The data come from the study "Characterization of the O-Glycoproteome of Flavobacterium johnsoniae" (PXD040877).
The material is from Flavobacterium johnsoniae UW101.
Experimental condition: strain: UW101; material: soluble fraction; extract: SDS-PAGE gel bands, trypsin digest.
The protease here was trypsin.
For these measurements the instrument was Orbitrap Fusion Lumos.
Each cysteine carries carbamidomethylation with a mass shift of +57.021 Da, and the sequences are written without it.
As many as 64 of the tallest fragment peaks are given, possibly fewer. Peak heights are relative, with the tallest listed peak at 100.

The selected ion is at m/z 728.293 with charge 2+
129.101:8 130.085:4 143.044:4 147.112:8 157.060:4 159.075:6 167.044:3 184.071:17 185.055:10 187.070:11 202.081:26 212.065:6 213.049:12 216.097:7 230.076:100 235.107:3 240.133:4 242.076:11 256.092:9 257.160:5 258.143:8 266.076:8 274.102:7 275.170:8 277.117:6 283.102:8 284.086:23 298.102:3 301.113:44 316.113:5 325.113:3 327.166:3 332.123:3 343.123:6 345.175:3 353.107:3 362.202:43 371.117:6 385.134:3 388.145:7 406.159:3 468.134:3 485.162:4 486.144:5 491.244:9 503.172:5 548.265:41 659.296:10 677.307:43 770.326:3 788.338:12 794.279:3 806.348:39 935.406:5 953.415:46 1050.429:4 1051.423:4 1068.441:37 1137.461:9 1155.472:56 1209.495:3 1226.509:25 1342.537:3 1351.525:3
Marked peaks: 147.112 [y1+] | 275.170 [y2+] | 362.202 [y3+] | 491.244 [y4+] | 548.265 [y5+] | 677.307 [y6+] | 806.348 [y7+] | 953.415 [y8+] | 1068.441 [y9+] | 1155.472 [y10+] | 1226.509 [y11+] | 230.076 [b2+] | 301.113 [b3+] | 388.145 [b4+] | 503.172 [b5+] | 129.101 [y1-H2O+] | 130.085 [y1-NH3+] | 257.160 [y2-H2O+] | 258.143 [y2-NH3+] | 345.175 [y3-NH3+] | 659.296 [y6-H2O+] | 788.338 [y7-H2O+] | 935.406 [y8-H2O+] | 1050.429 [y9-H2O+] | 1051.423 [y9-NH3+] | 1137.461 [y10-H2O+] | 1209.495 [y11-NH3+] | 212.065 [b2-H2O+] | 213.049 [b2-NH3+] | 283.102 [b3-H2O+] | 284.086 [b3-NH3+] | 371.117 [b4-NH3+] | 485.162 [b5-H2O+] | 486.144 [b5-NH3+] | 202.081 [a2+] | 159.075 [int. AS] | 187.070 [int. DA] | 216.097 [int. SQ] | 256.092 [int. DAS-H2O] | 274.102 [int. DAS] | 277.117 [int. FE] | 298.102 [int. EEG-H2O] | 316.113 [int. EEG] | 406.159 [int. FEE]
Leading candidate: NDASDFEEGESQK (0.99)
Modifications: none; Molecular formula: C58H86N16O28; Theoretical neutral mass: 1454.5797 Da; Share of listed intensity explained: 88%; Cleavages seen: 11 of 12; Protein match: Amino acid/peptide transporter (Fjoh_1420, A5FK23); Organism: Flavobacterium johnsoniae; Stretches of unproven order: N1-D2